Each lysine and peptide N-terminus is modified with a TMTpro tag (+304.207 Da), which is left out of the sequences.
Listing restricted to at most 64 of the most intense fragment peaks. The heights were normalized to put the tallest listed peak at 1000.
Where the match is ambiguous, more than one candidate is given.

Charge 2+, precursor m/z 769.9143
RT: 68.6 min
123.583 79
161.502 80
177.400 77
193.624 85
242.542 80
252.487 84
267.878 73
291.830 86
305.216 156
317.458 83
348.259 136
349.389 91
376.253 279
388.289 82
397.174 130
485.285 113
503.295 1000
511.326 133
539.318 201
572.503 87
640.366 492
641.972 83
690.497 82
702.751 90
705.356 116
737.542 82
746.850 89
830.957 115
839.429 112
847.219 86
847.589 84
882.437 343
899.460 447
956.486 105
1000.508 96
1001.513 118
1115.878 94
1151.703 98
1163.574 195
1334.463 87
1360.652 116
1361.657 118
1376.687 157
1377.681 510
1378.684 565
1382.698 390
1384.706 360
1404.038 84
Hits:
1) AYTPPSDLQSR (99%)
Theoretical neutral mass: 1537.8061 Da
Error: +5.2 ppm
Explained intensity: 47%
Cleavages seen: 5 of 10
From protein: Large ribosomal subunit protein mL50 (Mrpl50, Q8VDT9)
Position in protein: 60-70
Protein's organism: Mus musculus
Neutral mass: 1537.814 Da
Fragment annotation: tag ion = 305.216 | a1 = 348.259 | b1 = 376.253 | internal PPSD = 397.174 | y4-H2O = 485.285 | y4 = 503.295 | a2 = 511.326 | b2 = 539.318 | b3 = 640.366 | y6 = 705.356 | y8-NH3 = 882.437 | y8 = 899.460 | y9 = 1000.508 | y9 iso1 = 1001.513 | y10 = 1163.574

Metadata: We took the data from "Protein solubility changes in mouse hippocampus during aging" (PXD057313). The sample analysed here came from Mus musculus. Proteins were subjected to digestion with trypsin. Instrument: Orbitrap Exploris 480, HCD.